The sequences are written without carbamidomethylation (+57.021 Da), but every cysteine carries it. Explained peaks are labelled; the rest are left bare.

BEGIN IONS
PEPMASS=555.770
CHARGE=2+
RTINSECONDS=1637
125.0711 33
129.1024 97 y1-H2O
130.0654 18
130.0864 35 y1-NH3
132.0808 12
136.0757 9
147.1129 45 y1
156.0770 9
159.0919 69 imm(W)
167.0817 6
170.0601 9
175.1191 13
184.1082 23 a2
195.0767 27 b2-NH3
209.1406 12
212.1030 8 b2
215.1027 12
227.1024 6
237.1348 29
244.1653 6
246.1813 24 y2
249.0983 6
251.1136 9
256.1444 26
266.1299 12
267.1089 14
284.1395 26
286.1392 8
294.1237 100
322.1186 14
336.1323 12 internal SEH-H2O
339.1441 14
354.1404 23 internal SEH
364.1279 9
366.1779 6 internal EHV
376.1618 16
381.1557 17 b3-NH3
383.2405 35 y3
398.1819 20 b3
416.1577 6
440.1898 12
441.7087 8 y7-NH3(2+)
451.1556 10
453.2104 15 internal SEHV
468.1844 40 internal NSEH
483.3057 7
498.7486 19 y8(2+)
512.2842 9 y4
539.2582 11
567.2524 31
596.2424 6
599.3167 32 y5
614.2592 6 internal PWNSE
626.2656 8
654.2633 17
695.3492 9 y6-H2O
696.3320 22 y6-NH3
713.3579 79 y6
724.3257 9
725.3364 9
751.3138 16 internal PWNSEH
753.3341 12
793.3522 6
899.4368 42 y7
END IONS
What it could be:
- NPWNSEHVK (prob. 99%)
Mods: none
Elemental formula: C49H71N15O15
Matched intensity: 56%
Cleavages seen: 8 of 8
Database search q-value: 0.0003
Protein match: Adenylosuccinate lyase, putative (TDE_1499, Q73MK9)

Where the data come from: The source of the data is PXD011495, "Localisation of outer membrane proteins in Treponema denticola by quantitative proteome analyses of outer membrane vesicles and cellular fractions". Sample organism: Treponema denticola ATCC 35405. SDS-PAGE for 6 min, in-gel trypsin digestion, Orbitrap (Q Exactive) LC-MS/MS, label-free quantification with MaxQuant. Experimental condition: strain: ATCC 35405. The protein sample was treated with trypsin for digestion. Spectra from Q Exactive, fragmentation method HCD.